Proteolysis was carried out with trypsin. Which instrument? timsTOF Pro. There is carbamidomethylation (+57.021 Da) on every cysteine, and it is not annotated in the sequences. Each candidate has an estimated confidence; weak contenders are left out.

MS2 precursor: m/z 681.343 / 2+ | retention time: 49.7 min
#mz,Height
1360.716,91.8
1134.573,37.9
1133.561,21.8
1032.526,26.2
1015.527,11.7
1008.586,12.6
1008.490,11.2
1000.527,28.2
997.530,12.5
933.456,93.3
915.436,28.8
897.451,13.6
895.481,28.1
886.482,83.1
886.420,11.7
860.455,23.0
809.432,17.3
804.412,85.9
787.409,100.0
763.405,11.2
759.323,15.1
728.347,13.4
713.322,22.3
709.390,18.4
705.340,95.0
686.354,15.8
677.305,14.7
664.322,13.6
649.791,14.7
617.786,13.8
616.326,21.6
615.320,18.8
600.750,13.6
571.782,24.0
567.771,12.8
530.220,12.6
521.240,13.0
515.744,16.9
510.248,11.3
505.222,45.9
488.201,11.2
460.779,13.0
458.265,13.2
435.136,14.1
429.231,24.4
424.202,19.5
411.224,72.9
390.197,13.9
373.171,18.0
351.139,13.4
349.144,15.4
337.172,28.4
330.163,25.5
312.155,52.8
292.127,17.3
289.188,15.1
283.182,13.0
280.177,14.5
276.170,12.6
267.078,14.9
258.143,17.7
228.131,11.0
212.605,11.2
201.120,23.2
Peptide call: DITVEVTVDDQK (near certain, 99%)
Mods: none
Chemical formula: C57H96N14O24
Calculated monoisotopic mass: 1360.6722 Da
Matched intensity: 41%
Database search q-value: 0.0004
Measured neutral mass: 1360.671 Da
Interpreted peaks: 390.197 [y3] | 505.222 [y4] | 705.340 [y6] | 804.412 [y7] | 933.456 [y8] | 1032.526 [y9] | 1133.561 [y10] | 330.163 [b3] | 429.231 [b4] | 258.143 [y2-NH3] | 373.171 [y3-NH3] | 488.201 [y4-NH3] | 915.436 [y8-H2O] | 615.320 [y11-NH3^2] | 312.155 [b3-H2O] | 411.224 [b4-H2O] | 201.120 [a2]